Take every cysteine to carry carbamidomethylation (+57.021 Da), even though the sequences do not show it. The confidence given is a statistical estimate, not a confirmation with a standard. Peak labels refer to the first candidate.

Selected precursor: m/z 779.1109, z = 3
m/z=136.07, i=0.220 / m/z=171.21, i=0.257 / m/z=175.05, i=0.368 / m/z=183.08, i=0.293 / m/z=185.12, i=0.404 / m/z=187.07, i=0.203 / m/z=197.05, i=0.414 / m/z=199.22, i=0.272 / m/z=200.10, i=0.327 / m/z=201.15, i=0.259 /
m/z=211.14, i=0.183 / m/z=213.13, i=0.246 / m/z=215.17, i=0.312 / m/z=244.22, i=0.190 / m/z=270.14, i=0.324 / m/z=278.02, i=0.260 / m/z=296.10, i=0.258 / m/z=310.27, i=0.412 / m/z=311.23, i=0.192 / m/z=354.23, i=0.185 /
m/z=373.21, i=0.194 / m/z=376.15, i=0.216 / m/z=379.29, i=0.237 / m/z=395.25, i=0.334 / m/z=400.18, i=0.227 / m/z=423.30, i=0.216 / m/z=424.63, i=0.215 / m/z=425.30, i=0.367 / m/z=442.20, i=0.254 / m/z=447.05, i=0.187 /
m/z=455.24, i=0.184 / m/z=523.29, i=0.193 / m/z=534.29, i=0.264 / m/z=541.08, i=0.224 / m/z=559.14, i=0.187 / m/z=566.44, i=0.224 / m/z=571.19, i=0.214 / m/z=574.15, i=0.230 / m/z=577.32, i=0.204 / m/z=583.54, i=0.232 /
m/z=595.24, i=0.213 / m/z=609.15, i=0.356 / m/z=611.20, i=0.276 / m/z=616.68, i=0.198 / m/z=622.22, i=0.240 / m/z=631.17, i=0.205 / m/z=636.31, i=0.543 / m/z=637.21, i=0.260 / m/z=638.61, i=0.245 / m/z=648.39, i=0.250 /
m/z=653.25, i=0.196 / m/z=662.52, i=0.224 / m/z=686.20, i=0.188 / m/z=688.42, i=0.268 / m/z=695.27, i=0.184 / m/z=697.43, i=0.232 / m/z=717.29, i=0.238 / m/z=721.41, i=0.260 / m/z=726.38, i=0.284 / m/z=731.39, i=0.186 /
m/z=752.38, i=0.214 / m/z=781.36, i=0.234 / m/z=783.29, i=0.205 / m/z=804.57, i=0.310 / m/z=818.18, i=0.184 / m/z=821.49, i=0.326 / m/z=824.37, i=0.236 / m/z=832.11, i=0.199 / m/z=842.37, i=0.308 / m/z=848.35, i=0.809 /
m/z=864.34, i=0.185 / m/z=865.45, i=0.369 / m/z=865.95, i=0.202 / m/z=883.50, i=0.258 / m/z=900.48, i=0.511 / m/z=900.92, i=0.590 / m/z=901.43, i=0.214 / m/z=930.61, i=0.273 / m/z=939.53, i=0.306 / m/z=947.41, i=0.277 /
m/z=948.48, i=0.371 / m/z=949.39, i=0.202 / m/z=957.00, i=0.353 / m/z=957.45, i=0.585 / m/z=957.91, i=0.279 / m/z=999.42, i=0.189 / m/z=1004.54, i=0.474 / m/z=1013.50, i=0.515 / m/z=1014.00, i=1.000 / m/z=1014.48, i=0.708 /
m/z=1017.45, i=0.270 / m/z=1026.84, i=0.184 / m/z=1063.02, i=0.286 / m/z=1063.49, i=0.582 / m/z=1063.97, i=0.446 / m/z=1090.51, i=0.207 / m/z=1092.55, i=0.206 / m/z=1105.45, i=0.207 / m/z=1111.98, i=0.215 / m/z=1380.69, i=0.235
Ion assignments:
- y1, 175.05
- y6, 636.31
- y8, 848.35
- y8 2+, 424.63
- y9, 947.41
- y11, 1105.45
- y16 2+, 821.49
- y17 2+, 865.45
- y18 2+, 900.48
- y19 2+, 957.45
- y19 3+, 638.61
- y20 2+, 1014.00
- y21 2+, 1063.49
- b2, 211.14
- b3, 310.27
- b4, 423.30
- b10, 1004.54
- y10-NH3, 1017.45
- a2, 183.08
- y7 2+ or b8 2+, 376.15
- y6 13C, 637.21
Ranked matches: {"IPVILASGRPIIASVPDTGTAMR": "99%"}
Modified residues: none
Molecular formula: C103H179N29O30S
Monoisotopic mass: 2334.3093 Da
Error: +0.7 ppm
Backbone bonds with an ion: 12 of 22
Protein: Glycosyl transferase, group 1 (Tery_1522, Q115L8)
Position in protein: 321-343

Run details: Organism of origin: Trichodesmium erythraeum IMS101. Recorded for this sample: strain: IMS101. Digestion was done with trypsin. Acquisition was done on Orbitrap Fusion. Fragment tolerance: 0.5 m/z.